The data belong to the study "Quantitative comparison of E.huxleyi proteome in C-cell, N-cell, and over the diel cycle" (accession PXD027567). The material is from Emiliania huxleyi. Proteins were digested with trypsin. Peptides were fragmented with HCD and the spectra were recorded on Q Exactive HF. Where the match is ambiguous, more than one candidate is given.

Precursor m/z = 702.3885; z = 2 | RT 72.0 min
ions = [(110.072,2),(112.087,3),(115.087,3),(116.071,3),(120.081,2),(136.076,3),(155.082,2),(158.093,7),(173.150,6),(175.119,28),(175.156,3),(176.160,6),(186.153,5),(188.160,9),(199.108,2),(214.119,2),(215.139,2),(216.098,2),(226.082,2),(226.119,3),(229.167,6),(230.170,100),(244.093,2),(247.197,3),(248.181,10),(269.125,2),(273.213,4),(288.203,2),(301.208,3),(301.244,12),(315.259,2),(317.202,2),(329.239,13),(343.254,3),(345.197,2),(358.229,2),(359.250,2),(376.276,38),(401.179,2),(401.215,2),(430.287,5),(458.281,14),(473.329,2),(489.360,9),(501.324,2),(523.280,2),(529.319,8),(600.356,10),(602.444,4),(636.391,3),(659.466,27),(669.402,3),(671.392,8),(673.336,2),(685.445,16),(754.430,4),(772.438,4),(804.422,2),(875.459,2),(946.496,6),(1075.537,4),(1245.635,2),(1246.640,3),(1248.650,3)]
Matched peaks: {"imm(R-NH3)": 112.09, "y1-NH3": 158.09, "y1": 175.12, "internal AAA": 214.12, "whole tag": 230.17, "a1": 301.24, "b1": 329.24, "y3-NH3": 401.18, "a2": 430.29, "b2": 458.28, "a3": 501.32, "b3": 529.32, "b4": 600.36, "b5": 671.39, "b6-H2O": 754.43, "b6": 772.44, "y7": 804.42, "y8": 875.46, "y9": 946.50, "y10": 1075.54}
Rank 1: [TMT6plex]-VEAAATLTNER, 0.99
PTMs: a TMT 6/10/11-plex tag on the N-terminus
Elemental formula: C56[13C]4H103N16[15N]O21
Calculated mass: 1402.7619 Da
Precursor mass error: +0.4 ppm
Matched intensity: 53%
Cleavages seen: 7 of 10
Neutral mass: 1402.762 Da
Residues whose order the peaks leave open: L7-E10